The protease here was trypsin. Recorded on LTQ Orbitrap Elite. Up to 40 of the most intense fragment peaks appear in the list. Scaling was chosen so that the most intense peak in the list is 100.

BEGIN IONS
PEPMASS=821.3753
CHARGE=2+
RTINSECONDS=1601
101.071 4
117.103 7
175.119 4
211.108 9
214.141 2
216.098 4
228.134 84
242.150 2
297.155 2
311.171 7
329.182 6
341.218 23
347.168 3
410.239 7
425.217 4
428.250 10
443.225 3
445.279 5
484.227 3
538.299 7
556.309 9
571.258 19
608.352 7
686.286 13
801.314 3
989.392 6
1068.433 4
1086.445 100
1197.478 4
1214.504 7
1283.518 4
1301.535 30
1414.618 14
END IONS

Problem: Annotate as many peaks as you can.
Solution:
y1+ +R	175.119
y3+ +GD	347.168
y4+ +H	484.227
y5+ +S	571.258
y6+ +N(deam)	686.286
y7+ +D	801.314
y9+ +ST	989.392
y10+ +P	1086.445
y11+ +Q	1214.504
y12+ +S	1301.535
y13+ +I	1414.618
b2+ +VQ	228.134
b3+ +I	341.218
b4+ +S	428.250
b5+ +Q	556.309
y10-H2O+	1068.433
y11-NH3+	1197.478
y12-H2O+	1283.518
b2-NH3+	211.108
b4-H2O+	410.239
b5-H2O+	538.299
int SQ	216.098
int QI	242.150
int QIS-H2O	311.171
int QIS	329.182
imm Q	101.071

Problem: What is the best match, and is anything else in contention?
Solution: VQISQPSTDN(deam)SHGDR (99%)